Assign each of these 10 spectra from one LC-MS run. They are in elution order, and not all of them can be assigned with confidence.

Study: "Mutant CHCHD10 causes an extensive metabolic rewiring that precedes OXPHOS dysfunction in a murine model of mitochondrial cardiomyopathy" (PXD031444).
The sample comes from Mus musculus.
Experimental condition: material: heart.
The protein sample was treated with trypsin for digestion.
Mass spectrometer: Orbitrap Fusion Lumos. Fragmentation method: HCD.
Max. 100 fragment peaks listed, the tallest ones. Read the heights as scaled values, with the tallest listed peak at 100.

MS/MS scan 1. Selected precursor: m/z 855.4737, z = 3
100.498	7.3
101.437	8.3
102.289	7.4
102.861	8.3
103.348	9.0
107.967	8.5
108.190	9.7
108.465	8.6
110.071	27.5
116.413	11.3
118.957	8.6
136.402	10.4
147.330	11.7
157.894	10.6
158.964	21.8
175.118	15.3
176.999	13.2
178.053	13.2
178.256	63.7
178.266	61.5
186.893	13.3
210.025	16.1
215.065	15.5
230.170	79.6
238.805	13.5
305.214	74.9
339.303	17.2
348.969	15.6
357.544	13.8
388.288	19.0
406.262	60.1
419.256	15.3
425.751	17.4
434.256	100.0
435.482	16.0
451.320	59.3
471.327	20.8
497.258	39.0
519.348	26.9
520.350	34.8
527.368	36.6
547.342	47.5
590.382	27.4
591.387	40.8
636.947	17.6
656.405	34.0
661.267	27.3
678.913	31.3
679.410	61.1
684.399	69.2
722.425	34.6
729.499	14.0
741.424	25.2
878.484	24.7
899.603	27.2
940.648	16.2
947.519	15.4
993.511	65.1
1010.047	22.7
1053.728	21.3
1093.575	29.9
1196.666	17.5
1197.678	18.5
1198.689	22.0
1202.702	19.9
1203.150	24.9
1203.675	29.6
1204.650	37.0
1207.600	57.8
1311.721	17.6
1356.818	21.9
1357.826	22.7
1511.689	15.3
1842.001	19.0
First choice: [TMTpro]-EIHGHDVDGMDLGK[TMTpro]K[TMTpro] picked at isotope +1 (prob. 90%)
What each peak is:
451.320 y1
940.648 y3
1053.728 y4
527.368 y4 2+
1356.818 y7
678.913 y7 2+
434.256 b1
547.342 b2
684.399 b3
741.424 b4
878.484 b5
993.511 b6
497.258 b6 2+
1207.600 b8
406.262 a1
519.348 a2
656.405 a3
110.071 H immonium
305.214 cleaved tag
520.350 a2 isotope
679.410 y7 2+ isotope
1357.826 y7 isotope

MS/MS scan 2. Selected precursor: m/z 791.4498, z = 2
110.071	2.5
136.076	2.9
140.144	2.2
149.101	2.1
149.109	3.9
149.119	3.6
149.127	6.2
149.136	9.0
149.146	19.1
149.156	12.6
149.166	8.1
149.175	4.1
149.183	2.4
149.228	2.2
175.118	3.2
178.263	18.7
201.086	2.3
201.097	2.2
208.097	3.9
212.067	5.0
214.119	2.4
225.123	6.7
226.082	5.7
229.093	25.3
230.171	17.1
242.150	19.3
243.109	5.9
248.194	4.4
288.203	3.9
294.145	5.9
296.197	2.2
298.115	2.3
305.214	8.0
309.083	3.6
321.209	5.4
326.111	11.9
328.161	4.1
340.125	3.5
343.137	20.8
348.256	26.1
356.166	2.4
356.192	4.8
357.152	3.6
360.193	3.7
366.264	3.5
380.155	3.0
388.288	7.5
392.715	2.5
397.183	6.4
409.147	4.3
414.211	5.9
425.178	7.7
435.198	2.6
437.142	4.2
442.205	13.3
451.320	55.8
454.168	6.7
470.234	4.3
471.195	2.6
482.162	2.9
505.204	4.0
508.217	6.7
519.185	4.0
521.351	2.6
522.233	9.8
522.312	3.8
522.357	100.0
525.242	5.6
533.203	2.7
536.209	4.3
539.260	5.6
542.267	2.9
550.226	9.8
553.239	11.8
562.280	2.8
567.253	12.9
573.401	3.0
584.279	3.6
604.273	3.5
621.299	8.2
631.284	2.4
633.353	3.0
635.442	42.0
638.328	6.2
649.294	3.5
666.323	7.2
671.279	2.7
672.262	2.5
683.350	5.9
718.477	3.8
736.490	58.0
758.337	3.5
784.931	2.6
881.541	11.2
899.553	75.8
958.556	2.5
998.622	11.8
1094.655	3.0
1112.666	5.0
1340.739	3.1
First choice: LQNNNVYTIAK[TMTpro] (prob. 99%)
What each peak is:
451.320 y1
522.357 y2
635.442 y3
736.490 y4
899.553 y5
998.622 y6
1112.666 y7
1340.739 y9
242.150 b2
356.192 b3
470.234 b4
584.279 b5
683.350 b6
718.477 y4-H2O
881.541 y5-H2O
1094.655 y7-H2O
225.123 b2-NH3
567.253 b5-NH3
666.323 b6-NH3
201.097 internal NN-CO
214.119 internal NV
229.093 internal NN
243.109 internal QN
328.161 internal NNV
343.137 internal NNN
357.152 internal QNN
442.205 internal NNNV
471.195 internal QNNN
136.076 Y immonium
305.214 cleaved tag

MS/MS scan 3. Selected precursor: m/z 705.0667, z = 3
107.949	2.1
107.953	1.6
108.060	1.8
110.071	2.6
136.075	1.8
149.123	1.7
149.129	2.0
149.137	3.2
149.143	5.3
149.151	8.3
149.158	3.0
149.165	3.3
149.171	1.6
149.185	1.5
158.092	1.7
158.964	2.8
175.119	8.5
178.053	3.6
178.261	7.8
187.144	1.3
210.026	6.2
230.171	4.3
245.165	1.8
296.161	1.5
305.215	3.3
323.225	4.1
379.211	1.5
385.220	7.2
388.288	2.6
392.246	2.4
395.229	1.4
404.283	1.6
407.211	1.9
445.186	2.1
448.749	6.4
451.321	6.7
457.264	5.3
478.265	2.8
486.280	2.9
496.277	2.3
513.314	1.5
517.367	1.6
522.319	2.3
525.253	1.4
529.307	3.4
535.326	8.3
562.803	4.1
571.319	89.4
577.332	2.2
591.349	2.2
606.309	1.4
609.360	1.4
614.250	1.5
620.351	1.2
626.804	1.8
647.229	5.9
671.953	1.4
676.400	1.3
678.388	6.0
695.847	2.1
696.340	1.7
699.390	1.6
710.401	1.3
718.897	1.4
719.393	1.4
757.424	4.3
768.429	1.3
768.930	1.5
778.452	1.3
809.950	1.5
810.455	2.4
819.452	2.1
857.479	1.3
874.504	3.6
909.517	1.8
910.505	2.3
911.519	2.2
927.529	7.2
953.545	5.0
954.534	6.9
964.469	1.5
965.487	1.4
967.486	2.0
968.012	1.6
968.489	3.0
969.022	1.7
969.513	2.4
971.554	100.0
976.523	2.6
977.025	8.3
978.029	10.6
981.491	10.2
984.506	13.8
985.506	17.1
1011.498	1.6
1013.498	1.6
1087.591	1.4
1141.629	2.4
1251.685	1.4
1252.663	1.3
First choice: [TMTpro]-SHLDRIDPPTVTITSR picked at isotope +1 (prob. 99%)
What each peak is:
175.119 y1
577.332 y5
676.400 y6
874.504 y8
971.554 y9
486.280 y9 2+
678.388 y12 2+
392.246 b1
529.307 b2
757.424 b4
379.211 b4 2+
457.264 b5 2+
1141.629 b7
571.319 b7 2+
718.897 b10 2+
768.429 b11 2+
158.092 y1-NH3
857.479 y8-NH3
953.545 y9-H2O
954.534 y9-NH3
448.749 b5-NH3 2+
562.803 b7-NH3 2+
809.950 b12-H2O 2+
296.161 internal PPT
385.220 internal LDR
395.229 internal PPTV
496.277 internal PPTVT
609.360 internal PPTVTI
110.071 H immonium
305.215 cleaved tag
719.393 b10 2+ isotope
768.930 b11 2+ isotope
810.455 b12-H2O 2+ isotope

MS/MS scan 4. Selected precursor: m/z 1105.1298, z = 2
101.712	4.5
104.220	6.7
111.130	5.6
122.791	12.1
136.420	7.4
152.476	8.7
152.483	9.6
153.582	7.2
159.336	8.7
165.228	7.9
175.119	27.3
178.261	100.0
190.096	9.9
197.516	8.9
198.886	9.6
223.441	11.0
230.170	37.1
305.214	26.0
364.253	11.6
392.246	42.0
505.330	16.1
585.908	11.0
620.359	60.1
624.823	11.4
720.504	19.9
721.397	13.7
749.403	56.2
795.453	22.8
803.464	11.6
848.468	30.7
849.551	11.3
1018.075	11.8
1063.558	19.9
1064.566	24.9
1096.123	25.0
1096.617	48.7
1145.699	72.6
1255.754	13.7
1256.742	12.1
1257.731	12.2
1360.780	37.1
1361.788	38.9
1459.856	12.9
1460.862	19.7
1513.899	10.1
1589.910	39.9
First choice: [TMTpro]-SLDEVSQPAQELK[TMTpro]R picked at isotope +1 (prob. 99%)
What each peak is:
175.119 y1
720.504 y3
849.551 y4
1145.699 y7
1360.780 y9
1459.856 y10
392.246 b1
505.330 b2
620.359 b3
749.403 b4
848.468 b5
1063.558 b7
1255.754 y8-H2O
364.253 a1
1096.123 prec-NH3 2+
305.214 cleaved tag
1064.566 b7 isotope
1096.617 prec-NH3 2+ isotope
1361.788 y9 isotope
1460.862 y10 isotope

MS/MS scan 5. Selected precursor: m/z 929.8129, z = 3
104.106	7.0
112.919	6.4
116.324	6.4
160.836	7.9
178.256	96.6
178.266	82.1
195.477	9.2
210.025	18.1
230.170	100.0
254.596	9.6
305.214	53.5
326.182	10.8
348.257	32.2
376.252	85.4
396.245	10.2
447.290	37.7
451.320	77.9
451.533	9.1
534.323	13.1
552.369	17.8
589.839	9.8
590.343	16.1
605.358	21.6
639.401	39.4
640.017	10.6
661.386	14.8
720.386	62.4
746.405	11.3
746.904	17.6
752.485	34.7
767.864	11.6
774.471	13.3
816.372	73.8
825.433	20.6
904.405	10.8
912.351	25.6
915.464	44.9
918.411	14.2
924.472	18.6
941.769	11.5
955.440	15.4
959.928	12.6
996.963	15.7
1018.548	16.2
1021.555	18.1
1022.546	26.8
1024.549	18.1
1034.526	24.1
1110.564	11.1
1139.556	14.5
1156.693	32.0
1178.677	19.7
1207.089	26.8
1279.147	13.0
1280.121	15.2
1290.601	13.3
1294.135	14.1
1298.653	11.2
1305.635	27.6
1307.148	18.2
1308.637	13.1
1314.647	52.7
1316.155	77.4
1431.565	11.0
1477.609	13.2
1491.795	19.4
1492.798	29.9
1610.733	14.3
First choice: [TMTpro]-AASADSTTEGTPTDGFTVLSTK[TMTpro] + a sodium ion in place of a proton (+21.982 Da) (site open) (prob. 90%)
What each peak is:
451.320 y1
552.369 y2
639.401 y3
752.485 y4
1156.693 y8
1491.795 y11
746.405 y11 2+
825.433 y13 2+
1034.526 y17 2+
376.252 b1
447.290 b2
534.323 b3
605.358 b4
720.386 b5
348.257 a1
305.214 cleaved tag
746.904 y11 2+ isotope
1492.798 y11 isotope

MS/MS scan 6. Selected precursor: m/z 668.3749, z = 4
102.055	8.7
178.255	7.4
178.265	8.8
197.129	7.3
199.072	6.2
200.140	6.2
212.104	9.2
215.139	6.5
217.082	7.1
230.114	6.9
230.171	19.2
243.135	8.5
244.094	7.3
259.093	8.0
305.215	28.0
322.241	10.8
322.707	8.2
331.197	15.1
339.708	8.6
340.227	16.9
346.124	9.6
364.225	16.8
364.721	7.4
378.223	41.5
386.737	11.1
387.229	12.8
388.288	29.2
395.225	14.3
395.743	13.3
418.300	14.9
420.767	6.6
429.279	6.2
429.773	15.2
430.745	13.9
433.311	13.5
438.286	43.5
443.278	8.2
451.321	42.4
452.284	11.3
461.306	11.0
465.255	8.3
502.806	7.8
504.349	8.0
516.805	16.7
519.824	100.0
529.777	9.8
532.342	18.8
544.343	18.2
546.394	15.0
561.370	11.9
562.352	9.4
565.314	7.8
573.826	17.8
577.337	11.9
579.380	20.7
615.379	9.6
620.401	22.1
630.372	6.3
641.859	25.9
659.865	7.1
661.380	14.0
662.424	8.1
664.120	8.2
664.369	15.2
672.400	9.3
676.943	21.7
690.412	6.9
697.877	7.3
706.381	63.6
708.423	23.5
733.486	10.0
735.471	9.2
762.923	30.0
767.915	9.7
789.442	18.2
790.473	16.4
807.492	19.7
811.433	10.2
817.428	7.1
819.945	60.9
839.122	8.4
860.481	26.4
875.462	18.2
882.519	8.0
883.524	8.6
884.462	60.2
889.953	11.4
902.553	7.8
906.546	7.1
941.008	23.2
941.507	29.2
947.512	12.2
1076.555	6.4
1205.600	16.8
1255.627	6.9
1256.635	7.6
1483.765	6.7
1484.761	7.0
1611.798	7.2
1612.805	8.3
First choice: K[TMTpro]AGTQIENIEEDFRNGLK[TMTpro] (prob. 98%)
What each peak is:
451.321 y1
735.471 y4
519.824 y6 2+
577.337 y7 2+
641.859 y8 2+
706.381 y9 2+
762.923 y10 2+
819.945 y11 2+
884.462 y12 2+
941.008 y13 2+
504.349 b2
561.370 b3
662.424 b4
790.473 b5
395.743 b5 2+
452.284 b6 2+
516.805 b7 2+
573.826 b8 2+
630.372 b9 2+
433.311 y1-H2O
546.394 y2-H2O
811.433 y11-NH3 2+
875.462 y12-H2O 2+
544.343 b3-NH3
322.707 b4-H2O 2+
386.737 b5-H2O 2+
387.229 b5-NH3 2+
443.278 b6-H2O 2+
565.314 b8-NH3 2+
664.120 prec-NH3 4+
212.104 internal TQ-H2O
215.139 internal IE-CO
230.114 internal TQ
243.135 internal IE
244.094 internal EN
259.093 internal EE
102.055 E immonium
305.215 cleaved tag
664.369 prec-NH3 4+ isotope
941.507 y13 2+ isotope

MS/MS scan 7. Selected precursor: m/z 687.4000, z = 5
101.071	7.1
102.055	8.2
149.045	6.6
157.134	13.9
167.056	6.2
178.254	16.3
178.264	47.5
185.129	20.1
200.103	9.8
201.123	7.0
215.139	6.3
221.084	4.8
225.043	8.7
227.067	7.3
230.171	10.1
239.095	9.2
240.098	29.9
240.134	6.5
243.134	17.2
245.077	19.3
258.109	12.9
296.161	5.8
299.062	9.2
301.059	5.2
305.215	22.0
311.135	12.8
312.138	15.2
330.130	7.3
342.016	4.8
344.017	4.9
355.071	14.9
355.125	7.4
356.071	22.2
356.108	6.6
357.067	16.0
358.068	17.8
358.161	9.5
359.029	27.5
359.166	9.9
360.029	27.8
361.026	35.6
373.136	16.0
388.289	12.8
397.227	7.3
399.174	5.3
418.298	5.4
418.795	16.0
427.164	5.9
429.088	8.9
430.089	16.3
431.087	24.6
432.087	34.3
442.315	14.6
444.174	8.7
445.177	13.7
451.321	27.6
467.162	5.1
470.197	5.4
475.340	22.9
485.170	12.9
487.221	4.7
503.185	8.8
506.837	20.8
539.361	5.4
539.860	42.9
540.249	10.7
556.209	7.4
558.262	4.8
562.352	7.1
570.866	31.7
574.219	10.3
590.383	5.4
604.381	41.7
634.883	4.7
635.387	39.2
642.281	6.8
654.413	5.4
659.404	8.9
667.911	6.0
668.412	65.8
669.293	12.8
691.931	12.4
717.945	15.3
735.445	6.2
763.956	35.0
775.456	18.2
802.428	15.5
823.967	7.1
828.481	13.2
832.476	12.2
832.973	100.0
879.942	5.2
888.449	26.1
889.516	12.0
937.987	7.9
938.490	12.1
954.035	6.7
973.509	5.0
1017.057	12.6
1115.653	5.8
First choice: [TMTpro]-VK[TMTpro]LEQ[Deamidated]QVDDLEGSLEQEK[TMTpro]K[TMTpro] (prob. 90%) or [TMTpro]-VK[TMTpro]LEQQ[Deamidated]VDDLEGSLEQEK[TMTpro]K[TMTpro] (prob. 5%)
Positional isomers that this scan does not fully resolve.
What each peak is (best match):
451.321 y1
442.315 y2 2+
506.837 y3 2+
570.866 y4 2+
635.387 y5 2+
691.931 y6 2+
735.445 y7 2+
763.956 y8 2+
828.481 y9 2+
418.795 b2 2+
475.340 b3 2+
539.860 b4 2+
604.381 b5 2+
668.412 b6 2+
717.945 b7 2+
775.456 b8 2+
832.973 b9 2+
889.516 b10 2+
954.035 b11 2+
562.352 y4-NH3 2+
659.404 b6-H2O 2+
823.967 b9-H2O 2+
1017.057 b13-H2O 2+
330.130 internal VDD
358.161 internal DLE
101.071 Q immonium
102.055 E immonium
305.215 cleaved tag

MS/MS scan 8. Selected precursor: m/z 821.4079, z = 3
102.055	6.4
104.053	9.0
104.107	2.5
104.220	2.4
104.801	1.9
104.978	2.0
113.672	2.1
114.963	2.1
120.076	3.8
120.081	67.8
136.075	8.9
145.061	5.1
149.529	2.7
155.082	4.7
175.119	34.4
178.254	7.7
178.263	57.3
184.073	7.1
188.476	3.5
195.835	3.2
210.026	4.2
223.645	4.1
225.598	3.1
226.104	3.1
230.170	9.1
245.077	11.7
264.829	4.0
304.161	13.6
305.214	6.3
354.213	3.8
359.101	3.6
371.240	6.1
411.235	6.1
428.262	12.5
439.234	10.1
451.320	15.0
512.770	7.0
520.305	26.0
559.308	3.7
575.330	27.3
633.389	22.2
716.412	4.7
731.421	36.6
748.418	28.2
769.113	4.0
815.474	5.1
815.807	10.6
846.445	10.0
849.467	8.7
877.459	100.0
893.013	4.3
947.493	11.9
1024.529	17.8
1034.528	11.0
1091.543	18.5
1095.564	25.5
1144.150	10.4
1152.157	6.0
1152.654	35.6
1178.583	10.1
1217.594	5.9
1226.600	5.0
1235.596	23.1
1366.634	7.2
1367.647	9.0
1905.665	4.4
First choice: [TMTpro]-TNLDEFAMGSGSTDGVFGPVR picked at isotope +1 (prob. 99%)
What each peak is:
175.119 y1
371.240 y3
428.262 y4
575.330 y5
731.421 y7
846.445 y8
947.493 y9
1034.528 y10
1091.543 y11
1178.583 y12
1235.596 y13
1366.634 y14
520.305 b2
633.389 b3
748.418 b4
877.459 b5
1024.529 b6
1095.564 b7
1226.600 b8
354.213 y3-NH3
411.235 y4-NH3
1217.594 y13-H2O
849.467 a5
145.061 internal GS
155.082 internal GP
245.077 internal DE
102.055 E immonium
104.053 M immonium
120.081 F immonium
305.214 cleaved tag
1367.647 y14 isotope

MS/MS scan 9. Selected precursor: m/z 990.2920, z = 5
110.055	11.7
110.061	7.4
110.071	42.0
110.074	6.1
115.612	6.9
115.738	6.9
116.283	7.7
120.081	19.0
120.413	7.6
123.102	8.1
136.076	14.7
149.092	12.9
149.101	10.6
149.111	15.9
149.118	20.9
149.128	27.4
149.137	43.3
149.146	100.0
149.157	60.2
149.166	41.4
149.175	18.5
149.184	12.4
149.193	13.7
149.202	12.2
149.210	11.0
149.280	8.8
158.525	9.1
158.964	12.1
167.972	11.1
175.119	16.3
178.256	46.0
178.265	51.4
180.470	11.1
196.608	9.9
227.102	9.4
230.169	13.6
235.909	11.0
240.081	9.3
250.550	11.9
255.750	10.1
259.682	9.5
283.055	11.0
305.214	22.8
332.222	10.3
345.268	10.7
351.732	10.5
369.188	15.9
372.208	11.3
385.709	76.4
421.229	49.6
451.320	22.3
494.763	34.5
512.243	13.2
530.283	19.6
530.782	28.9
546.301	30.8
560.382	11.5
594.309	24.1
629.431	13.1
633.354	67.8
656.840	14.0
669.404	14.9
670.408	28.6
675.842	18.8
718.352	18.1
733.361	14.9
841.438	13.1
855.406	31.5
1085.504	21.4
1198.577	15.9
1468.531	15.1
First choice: [TMTpro]-EGAAHAFAQYN[Deamidated]MDQFTPVK[TMTpro]IEGYDDQVLITEHGDLGNSR picked at isotope +1 (prob. 80%)
What each peak is:
175.119 y1
546.301 y5
718.352 y7
855.406 y8
1085.504 y10
1198.577 y11
633.354 b4
385.709 b5 2+
841.438 b6
421.229 b6 2+
494.763 b7 2+
530.283 b8 2+
594.309 b9 2+
675.842 b10 2+
733.361 b11 2+
629.431 internal PVK[TMTpro]
110.071 H immonium
120.081 F immonium
136.076 Y immonium
305.214 cleaved tag
530.782 b8 2+ isotope

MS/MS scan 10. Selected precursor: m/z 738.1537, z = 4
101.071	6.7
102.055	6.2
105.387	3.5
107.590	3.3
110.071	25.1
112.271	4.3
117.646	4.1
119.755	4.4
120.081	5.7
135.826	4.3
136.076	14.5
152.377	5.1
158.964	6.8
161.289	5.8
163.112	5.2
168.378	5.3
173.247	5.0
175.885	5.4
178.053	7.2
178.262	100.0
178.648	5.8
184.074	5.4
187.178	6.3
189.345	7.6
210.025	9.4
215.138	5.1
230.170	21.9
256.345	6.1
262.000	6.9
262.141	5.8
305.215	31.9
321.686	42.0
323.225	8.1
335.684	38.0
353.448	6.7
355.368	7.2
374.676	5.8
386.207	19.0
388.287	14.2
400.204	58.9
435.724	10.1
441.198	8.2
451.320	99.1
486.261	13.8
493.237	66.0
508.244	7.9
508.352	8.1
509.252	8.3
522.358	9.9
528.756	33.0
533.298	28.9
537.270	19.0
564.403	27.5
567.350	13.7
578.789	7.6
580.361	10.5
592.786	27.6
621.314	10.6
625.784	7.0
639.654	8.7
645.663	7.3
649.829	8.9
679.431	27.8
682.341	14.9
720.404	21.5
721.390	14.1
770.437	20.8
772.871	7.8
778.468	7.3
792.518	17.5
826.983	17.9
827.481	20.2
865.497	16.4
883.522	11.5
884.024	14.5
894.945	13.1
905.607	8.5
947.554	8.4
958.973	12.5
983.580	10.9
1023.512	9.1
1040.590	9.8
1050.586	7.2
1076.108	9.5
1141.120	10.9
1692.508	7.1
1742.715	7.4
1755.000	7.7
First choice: [TMTpro]-NGGHEADAQILELNQQLLDLK[TMTpro] + a sodium ion in place of a proton (+21.982 Da) (site open) (prob. 90%)
What each peak is:
451.320 y1
564.403 y2
679.431 y3
792.518 y4
905.607 y5
770.437 y10 2+
826.983 y11 2+
883.522 y12 2+
947.554 y13 2+
1040.590 y15 2+
1076.108 y16 2+
533.298 b3
335.684 b4 2+
400.204 b5 2+
435.724 b6 2+
493.237 b7 2+
528.756 b8 2+
592.786 b9 2+
894.945 b14 2+
958.973 b15 2+
772.871 b12-NH3 2+
101.071 Q immonium
102.055 E immonium
110.071 H immonium
305.215 cleaved tag
827.481 y11 2+ isotope
884.024 y12 2+ isotope